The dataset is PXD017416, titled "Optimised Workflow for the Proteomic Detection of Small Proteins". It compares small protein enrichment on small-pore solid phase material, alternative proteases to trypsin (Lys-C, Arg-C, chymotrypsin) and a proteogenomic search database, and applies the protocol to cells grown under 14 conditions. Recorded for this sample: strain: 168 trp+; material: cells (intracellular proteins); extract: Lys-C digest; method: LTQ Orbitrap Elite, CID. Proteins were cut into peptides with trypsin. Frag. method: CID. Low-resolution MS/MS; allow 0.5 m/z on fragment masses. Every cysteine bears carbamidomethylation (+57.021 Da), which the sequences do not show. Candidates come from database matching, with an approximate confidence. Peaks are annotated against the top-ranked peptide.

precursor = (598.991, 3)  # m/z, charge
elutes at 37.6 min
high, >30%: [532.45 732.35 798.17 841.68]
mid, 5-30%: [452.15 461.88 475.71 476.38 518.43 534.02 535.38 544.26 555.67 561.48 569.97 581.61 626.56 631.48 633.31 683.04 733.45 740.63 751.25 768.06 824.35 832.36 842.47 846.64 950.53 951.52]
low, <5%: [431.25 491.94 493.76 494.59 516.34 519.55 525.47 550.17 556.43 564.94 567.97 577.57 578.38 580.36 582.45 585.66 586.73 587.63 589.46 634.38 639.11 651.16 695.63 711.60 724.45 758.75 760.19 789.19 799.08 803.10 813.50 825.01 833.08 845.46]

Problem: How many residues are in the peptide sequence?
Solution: A total of 15 residues.

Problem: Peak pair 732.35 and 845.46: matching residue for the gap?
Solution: The two peaks differ by 113.11; this matches leucine or isoleucine (L/I), residue mass 113.08.

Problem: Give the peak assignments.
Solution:
y4 534.02
y5 633.31
y6 732.35
y7 845.46
y9++ 569.97
y10++ 626.56
y11++ 683.04
y12++ 740.63
y13++ 798.17
y14++ 841.68
b4 431.25
b5 544.26
b7 813.50
b8 950.53
b8++ 475.71
b14++ 824.35
b9++ or y13+++ 532.45
y5 isotope 634.38
y6 isotope 733.45
b8 isotope 951.52

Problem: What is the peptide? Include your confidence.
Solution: ISDDIIRHIVVKEEE
Reliability: 99%

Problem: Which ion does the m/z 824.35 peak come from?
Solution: m/z 824.35 is labelled b14++, which refers to the first 14 residues (ISDDIIRHIVVKEE), charge 2+.

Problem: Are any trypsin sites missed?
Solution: The sequence shows 2: after R7 and K12.